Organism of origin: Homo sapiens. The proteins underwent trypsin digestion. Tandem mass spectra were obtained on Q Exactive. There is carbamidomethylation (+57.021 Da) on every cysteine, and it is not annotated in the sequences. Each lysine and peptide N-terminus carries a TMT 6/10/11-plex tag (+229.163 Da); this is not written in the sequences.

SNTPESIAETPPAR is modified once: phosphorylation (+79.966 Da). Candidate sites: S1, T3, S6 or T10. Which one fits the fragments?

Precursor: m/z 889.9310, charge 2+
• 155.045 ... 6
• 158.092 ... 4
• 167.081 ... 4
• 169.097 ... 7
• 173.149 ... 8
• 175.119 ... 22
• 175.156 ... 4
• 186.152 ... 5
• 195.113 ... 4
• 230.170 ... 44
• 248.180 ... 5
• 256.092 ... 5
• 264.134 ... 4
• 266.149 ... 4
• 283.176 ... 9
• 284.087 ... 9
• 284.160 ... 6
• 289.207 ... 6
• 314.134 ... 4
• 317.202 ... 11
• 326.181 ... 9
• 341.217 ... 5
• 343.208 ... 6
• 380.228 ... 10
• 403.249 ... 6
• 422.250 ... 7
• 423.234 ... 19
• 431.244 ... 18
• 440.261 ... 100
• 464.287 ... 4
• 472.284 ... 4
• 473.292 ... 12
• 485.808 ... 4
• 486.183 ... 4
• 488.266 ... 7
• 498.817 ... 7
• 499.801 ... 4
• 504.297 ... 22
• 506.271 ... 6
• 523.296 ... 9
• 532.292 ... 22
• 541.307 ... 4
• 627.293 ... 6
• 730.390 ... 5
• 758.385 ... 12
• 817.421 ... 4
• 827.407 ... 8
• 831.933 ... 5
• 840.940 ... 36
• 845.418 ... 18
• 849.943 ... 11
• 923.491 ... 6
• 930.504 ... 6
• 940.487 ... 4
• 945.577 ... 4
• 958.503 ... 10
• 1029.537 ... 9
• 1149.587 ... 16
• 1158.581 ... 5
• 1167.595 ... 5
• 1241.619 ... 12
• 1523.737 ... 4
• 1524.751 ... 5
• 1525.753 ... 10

With the modification on T10 there is a fit to b6 at 845.418, b7 at 958.503 and b8 at 1029.537; with it on S6 there is not. Ion(s) b3 at 532.292, b5 at 758.385 and b6 at 845.418: match for T10, no match for T3. T10 accounts for b2 at 431.244, b3 at 532.292 and b6 at 845.418, which S1 cannot do. The site is T10, that is, SNTPESIAET[+79.9663]PPAR.

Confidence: 99%
Matched peaks: 158.09 is y1-NH3, 169.10 is internal PA, 175.12 is y1, 195.11 is internal PP, 230.17 is whole tag, 266.15 is internal PPA, 289.21 is a1, 314.13 is internal PES, 317.20 is b1, 326.18 is y3-NH3, 343.21 is y3, 403.25 is a2, 422.25 is y4-H2O, 423.23 is y4-NH3, 431.24 is b2, 440.26 is y4, 504.30 is a3, 523.30 is y5-H3PO4, 532.29 is b3, 627.29 is internal PESIAE, 730.39 is a5, 758.39 is b5, 817.42 is a6, 827.41 is b6-H2O, 840.94 is precursor-H3PO4 2+, 845.42 is b6, 923.49 is y9-H3PO4, 930.50 is a7, 940.49 is b7-H2O, 958.50 is b7, 1029.54 is b8, 1149.59 is y11-H3PO4, 1158.58 is b9, 1241.62 is b10-H3PO4